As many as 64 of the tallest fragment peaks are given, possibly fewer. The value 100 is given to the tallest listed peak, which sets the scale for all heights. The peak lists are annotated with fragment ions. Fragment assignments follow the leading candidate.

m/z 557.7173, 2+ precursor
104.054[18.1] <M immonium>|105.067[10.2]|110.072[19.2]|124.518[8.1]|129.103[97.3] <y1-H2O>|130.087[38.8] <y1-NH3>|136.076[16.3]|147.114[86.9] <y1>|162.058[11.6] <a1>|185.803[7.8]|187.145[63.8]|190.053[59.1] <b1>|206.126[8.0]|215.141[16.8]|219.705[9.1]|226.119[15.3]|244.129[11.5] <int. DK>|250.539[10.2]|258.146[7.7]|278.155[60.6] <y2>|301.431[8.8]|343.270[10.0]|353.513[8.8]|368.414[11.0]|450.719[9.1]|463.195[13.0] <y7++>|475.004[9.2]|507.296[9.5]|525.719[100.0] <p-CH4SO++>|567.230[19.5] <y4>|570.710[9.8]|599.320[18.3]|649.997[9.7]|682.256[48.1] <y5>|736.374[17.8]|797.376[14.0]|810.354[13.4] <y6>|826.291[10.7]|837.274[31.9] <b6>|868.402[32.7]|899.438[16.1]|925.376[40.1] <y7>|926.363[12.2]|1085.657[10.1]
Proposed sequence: (+42.01)-M(+15.99)DKDC(+57.02)EMK
Estimated probability: 0.99
Next best: none
Modified residues: acetylation on the N-terminus, oxidation on M1 and carbamidomethylation on C5; Precursor mass error: +5.4 ppm; Intensity explained: 61%; Cleavages seen: 6 of 7; Residues the ladder does not order: C5-E6

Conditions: The biological material was derived from Homo sapiens. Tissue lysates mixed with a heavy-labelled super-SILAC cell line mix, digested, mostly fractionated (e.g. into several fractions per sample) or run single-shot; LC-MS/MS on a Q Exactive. Sample conditions: material: cell line. Enzyme: trypsin. These are HCD spectra.